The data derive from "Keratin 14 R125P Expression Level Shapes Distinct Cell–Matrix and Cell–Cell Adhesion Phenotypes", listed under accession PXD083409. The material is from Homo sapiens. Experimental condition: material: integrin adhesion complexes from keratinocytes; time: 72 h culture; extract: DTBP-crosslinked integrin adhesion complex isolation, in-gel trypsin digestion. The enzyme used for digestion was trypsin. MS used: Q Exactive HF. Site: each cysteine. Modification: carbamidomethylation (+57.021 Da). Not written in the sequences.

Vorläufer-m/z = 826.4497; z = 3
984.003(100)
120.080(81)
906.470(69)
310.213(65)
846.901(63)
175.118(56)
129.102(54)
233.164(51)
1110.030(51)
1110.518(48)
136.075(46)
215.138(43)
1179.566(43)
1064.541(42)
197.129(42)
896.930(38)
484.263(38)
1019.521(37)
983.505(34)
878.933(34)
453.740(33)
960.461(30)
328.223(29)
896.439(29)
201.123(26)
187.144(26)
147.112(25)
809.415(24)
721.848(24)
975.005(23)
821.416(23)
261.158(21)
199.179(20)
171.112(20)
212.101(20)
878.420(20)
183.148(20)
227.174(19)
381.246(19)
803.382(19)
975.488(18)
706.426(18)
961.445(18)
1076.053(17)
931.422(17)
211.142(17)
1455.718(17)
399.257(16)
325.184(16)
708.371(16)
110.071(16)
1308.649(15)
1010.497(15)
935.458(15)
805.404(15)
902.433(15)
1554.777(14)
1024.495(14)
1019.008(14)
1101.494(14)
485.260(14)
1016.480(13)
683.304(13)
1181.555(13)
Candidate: unassigned
Observed mass: 2476.327 Da